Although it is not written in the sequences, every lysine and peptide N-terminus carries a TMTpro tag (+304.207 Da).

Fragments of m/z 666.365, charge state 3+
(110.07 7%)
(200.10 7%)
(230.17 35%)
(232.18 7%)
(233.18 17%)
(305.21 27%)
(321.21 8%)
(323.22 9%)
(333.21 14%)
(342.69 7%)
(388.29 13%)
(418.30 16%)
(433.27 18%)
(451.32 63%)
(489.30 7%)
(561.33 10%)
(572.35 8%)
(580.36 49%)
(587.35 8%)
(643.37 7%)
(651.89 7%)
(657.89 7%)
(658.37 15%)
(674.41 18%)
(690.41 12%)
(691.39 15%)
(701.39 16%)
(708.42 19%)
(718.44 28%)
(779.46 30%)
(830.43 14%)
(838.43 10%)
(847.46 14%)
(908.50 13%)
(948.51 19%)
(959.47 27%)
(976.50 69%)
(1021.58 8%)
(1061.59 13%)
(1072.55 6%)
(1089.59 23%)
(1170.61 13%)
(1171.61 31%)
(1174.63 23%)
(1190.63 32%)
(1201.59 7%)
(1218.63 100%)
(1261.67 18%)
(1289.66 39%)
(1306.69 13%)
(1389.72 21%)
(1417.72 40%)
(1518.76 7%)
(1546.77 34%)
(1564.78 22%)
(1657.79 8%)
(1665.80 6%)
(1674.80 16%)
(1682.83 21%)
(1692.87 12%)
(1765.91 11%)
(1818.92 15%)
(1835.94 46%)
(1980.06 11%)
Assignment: QREEEIEAQEK, very strong, 99%
PTMs: only the fixed ones; Monoisotopic mass: 1996.0722 Da; Bond coverage: 8 of 10; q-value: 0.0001; Protein: DnaJ homolog subfamily C member 8 (Dnajc8, Q6NZB0); Protein positions: 191-201; Organism: Mus musculus; Neutral mass: 1996.073 Da
Peak identities: {"200.10": "int AQ", "305.21": "cleaved tag", "433.27": "b1", "451.32": "y1", "572.35": "b2-NH3", "580.36": "y2", "690.41": "a3", "691.39": "y3-NH3", "701.39": "b3-NH3", "708.42": "y3", "779.46": "y4", "830.43": "b4-NH3", "847.46": "b4", "908.50": "y5", "948.51": "a5", "959.47": "b5-NH3", "976.50": "b5", "1021.58": "y6", "1061.59": "a6", "1072.55": "b6-NH3", "1089.59": "b6", "1190.63": "a7", "1201.59": "b7-NH3", "1218.63": "b7", "1261.67": "y8-H2O", "1289.66": "b8", "1389.72": "a9", "1417.72": "b9", "1518.76": "a10", "1546.77": "b10"}

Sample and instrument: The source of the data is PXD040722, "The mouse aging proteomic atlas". organism=Mus musculus. Sample conditions: strain: C57BL/6J; genotype: wild type; mixed in run: ages 6, 15, 24 and 30 months. Digestion of the proteins employed trypsin. MS/MS acquired on Orbitrap Fusion Lumos.